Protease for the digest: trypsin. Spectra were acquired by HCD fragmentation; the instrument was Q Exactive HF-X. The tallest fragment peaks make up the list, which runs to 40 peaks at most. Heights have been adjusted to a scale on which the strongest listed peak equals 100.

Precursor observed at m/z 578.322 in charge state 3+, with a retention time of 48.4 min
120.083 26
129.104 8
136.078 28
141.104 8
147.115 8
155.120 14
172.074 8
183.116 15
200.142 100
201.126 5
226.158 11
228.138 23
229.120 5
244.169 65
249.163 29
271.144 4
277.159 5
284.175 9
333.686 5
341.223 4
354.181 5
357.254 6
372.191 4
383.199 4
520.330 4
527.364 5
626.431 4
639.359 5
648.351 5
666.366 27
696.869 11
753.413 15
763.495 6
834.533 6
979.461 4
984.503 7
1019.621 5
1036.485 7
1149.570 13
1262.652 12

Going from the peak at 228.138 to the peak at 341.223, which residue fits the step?
The difference is 113.085, which corresponds to leucine or isoleucine (L/I), residue mass 113.084.

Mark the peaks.
147.115 (y1), 244.169 (y2), 357.254 (y3), 527.364 (y5), 626.431 (y6), 763.495 (y7), 834.533 (y8), 1019.621 (y10), 639.359 (y12^2+), 696.869 (y13^2+), 753.413 (y14^2+), 228.138 (b2), 341.223 (b3), 129.104 (y1-H2O), 226.158 (y2-H2O), 200.142 (a2), 201.126 (internal LD-CO), 229.120 (internal LD)

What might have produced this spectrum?
1. NILDEENAAHVGIIPK (prob. 0.99)

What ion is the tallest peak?
m/z 200.142 is a2: the first 2 residues (NI), charge 1+, minus CO.